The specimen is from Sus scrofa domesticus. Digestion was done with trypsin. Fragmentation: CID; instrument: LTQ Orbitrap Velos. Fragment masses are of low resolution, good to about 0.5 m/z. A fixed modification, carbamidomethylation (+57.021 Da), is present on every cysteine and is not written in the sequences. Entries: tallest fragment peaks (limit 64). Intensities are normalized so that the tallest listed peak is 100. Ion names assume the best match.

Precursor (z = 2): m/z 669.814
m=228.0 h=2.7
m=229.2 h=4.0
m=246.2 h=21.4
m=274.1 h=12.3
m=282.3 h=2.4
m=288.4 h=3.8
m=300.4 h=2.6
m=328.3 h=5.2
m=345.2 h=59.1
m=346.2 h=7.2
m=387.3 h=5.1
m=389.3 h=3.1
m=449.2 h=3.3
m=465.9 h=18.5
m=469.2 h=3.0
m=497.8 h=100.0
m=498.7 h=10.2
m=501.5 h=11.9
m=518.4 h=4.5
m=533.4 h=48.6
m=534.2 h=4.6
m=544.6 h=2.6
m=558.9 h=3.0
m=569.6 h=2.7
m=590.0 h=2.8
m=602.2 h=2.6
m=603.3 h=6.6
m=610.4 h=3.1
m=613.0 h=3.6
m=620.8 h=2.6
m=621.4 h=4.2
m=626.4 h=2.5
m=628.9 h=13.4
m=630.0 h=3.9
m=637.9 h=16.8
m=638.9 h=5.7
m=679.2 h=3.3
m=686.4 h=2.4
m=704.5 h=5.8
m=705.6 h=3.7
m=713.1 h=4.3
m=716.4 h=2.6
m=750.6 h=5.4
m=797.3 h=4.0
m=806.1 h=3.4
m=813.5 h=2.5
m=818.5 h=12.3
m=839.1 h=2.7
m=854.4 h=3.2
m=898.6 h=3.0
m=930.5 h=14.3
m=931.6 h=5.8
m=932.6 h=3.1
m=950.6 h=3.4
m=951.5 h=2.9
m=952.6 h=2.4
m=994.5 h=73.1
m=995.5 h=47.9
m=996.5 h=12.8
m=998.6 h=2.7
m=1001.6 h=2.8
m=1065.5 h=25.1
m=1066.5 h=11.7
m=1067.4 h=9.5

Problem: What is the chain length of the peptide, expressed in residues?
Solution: A total of 11 residues.

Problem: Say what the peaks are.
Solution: y3 = 387.3, y5 = 603.3, y7(2+) = 449.2, y8 = 994.5, y8(2+) = 497.8, y9 = 1065.5, y9(2+) = 533.4, b2 = 274.1, b3 = 345.2, a2 = 246.2, y8 13C = 995.5, y9 13C = 1066.5

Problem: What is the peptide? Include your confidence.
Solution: CLAPM[Oxidation]M[Oxidation]SEVLR [0.99]

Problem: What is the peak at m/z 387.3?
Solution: The peak at m/z 387.3 is assigned to y3, which represents the last 3 residues (VLR), charge 1+.